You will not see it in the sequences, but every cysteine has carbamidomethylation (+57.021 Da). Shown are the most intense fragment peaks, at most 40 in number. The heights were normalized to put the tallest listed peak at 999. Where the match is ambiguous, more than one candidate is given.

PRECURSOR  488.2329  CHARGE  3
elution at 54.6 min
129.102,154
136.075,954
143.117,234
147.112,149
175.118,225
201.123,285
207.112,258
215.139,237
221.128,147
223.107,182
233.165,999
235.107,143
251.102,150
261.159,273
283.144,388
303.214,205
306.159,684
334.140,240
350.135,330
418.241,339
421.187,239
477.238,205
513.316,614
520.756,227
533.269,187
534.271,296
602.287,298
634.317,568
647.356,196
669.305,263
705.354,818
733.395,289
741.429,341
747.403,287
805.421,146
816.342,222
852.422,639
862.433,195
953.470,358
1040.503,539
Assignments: 306.159 (y2) | 534.271 (y4) | 669.305 (b6) | 421.187 (y3) | 175.118 (y1) | 816.342 (b7) | 647.356 (y5)
Candidate peptides:
#1 IMHTDAM[Oxidation]IIDMR (very high)
Modifications: oxidation on M7
Molecular formula: C60H103N17O19S3
Monoisotopic mass: 1461.6778 Da
Precursor mass error: -0.7 ppm
Backbone bonds with an ion: 6 of 11
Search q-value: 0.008
Protein match: Retinol-binding protein 3 (RBP3, P10745)
Position in protein: 1071-1082
Species: Homo sapiens

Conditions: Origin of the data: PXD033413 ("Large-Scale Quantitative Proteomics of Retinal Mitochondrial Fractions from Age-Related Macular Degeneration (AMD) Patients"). The sample was prepared from Homo sapiens. Protein digestion was performed with trypsin. Spectra from Orbitrap Fusion Lumos.